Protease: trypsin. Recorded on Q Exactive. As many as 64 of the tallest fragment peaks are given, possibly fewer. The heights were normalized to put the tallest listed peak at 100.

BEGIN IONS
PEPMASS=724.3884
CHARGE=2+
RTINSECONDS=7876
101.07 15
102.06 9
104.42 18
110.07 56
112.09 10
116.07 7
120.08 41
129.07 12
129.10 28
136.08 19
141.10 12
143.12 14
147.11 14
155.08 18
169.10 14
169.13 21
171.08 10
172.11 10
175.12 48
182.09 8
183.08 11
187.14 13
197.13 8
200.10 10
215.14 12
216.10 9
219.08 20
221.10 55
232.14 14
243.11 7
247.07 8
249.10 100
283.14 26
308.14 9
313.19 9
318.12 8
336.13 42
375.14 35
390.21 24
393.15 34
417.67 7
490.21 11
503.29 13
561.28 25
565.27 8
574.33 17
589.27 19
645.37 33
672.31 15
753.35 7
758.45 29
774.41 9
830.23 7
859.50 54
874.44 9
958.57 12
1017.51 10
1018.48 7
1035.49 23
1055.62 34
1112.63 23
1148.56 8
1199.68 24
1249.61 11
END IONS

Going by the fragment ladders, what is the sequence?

Neutral precursor mass: 1446.762 Da, from m/z 724.3884 at charge 2+.

Reading from the C-terminal end, the y series starts at water plus a proton (19.018):
y1 175.12: +156.10 = R
y3 390.21: +215.09 = maybe N + T, or Q + S; order not shown
y4 503.29: +113.08 = L/I
y5 574.33: +71.04 = A
y6 645.37: +71.04 = A
y7 758.45: +113.08 = L/I
y8 859.50: +101.05 = T
y9 958.57: +99.07 = V
y10 1055.62: +97.05 = P
y11 1112.63: +57.01 = G
y12 1199.68: +87.05 = S
Remainder from the last y ion to MH+: 248.09 = maybe M(+15.99) + T; order not shown

b ions, from the N-terminus, starting at a proton (1.007):
b2 249.10: +248.09 = maybe M(+15.99) + T; order not shown
b3 336.13: +87.03 = S
b4 393.15: +57.02 = G
b5 490.21: +97.06 = P
b6 589.27: +99.06 = V
b? 874.44: +285.17 = a gap, not read here

These singly charged ions give only part of the sequence: (248.09 Da)SGPVTLAAL(215.09 Da)R. Read L as L or I.

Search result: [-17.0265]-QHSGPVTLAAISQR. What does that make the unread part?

248.09 = [-17.0265]-QH (calculated 248.091)
215.09 = SQ (calculated 215.091)
The whole peptide comes to 1446.758 Da, against 1446.762 measured.

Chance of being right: 99%
Assigned peaks:
* 101.07 = immonium Q
* 110.07 = immonium H
* 112.09 = immonium R-NH3
* 155.08 = int(GP)
* 169.13 = int(PV-CO)
* 175.12 = y1
* 187.14 = int(TL-CO)
* 197.13 = int(PV)
* 215.14 = int(TL)
* 216.10 = int(SQ)
* 221.10 = a2
* 249.10 = b2
* 308.14 = a3
* 318.12 = b3-H2O
* 336.13 = b3
* 375.14 = b4-H2O
* 390.21 = y3
* 393.15 = b4
* 490.21 = b5
* 503.29 = y4
* 561.28 = a6
* 574.33 = y5
* 589.27 = b6
* 645.37 = y6
* 672.31 = b7-H2O
* 758.45 = y7
* 859.50 = y8
* 874.44 = b9
* 958.57 = y9
* 1055.62 = y10
* 1112.63 = y11
* 1199.68 = y12